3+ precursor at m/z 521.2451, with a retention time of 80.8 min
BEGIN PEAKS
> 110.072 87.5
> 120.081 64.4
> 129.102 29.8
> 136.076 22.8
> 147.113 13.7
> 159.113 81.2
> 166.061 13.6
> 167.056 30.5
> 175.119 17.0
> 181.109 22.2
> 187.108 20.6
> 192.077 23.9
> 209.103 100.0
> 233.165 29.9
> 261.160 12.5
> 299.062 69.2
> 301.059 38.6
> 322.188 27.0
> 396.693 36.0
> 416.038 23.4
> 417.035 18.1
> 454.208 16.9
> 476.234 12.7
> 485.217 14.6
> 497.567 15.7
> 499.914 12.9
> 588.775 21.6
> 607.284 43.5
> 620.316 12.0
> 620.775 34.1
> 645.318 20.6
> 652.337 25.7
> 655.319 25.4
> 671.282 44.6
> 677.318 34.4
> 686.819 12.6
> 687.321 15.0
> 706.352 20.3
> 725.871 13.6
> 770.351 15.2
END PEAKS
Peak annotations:
175.119 → y1 +R
485.217 → y3 +YM(ox)
671.282 → y5 +AD
770.351 → y6 +V
454.208 → y7(2+) +H
620.775 → y10(2+) +FGQ(deam)
677.318 → y11(2+) +I
497.567 → y12(3+) +H
209.103 → b2 +AH
322.188 → b3 +I
655.319 → b6 +FGQ(deam)
396.693 → b7(2+) +H
607.284 → y5-CH4SO
706.352 → y6-CH4SO
588.775 → y10-CH4SO(2+)
645.318 → y11-CH4SO(2+)
181.109 → a2
499.914 → prec-CH4SO(3+)
233.165 → internal-IF-CO
261.160 → internal-IF
110.072 → immonium H
120.081 → immonium F
136.076 → immonium Y
Candidate sequences:
#1 AHIFGQ(deam)HVADYM(ox)R (95%)
Modified residues: deamidation on Q6 and oxidation on M12 | Chemical formula: C69H100N20O20S | Calculated mass: 1560.7143 Da | Mass error: -0.6 ppm | Bonds covered: 8 of 12 | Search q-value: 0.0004 | From protein: Large ribosomal subunit protein uL18 (RpL5, Q9W5R8) | Protein positions: 197-209 | Species: Drosophila melanogaster | Measured neutral mass: 1560.713 Da | Residues the ladder does not order: F4-Q6, A9-D10, Y11-M12

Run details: Sample from Drosophila melanogaster. The digestion used trypsin. Which instrument and fragmentation? Q Exactive Plus and HCD.